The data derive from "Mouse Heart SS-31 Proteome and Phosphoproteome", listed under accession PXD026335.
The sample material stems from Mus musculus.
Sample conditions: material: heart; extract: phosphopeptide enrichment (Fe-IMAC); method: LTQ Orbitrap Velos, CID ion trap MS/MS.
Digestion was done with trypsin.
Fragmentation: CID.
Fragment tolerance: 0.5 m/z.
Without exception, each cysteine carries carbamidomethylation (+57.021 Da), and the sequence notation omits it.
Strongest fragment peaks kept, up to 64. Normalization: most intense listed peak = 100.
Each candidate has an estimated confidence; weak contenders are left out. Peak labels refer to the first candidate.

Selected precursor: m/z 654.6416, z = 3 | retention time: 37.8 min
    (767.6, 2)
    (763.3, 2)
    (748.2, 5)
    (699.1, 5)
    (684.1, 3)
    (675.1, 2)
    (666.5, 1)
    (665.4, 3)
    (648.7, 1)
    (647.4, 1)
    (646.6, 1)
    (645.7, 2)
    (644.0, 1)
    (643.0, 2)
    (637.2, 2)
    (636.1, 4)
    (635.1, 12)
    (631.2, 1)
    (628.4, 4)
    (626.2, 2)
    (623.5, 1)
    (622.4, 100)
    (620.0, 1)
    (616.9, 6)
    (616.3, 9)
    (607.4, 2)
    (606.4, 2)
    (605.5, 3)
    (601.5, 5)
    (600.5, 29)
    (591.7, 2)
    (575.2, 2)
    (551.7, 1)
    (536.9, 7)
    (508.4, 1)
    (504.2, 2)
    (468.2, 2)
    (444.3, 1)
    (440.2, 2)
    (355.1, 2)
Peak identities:
616.3: y6
600.5: y11++
763.3: b6
635.1: y12-H3PO4++
699.1: y13-H3PO4++
622.4: prec-H3PO4+++
Ranking: {"[Gln->pyro-Glu]-QQDLKS[Phospho]PSQRDEIAGAR": "98%"}
Molecular formula: C77H129N26O32P; Error: +1.3 ppm; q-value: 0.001; Organism: Mus musculus; Precursor neutral mass: 1960.903 Da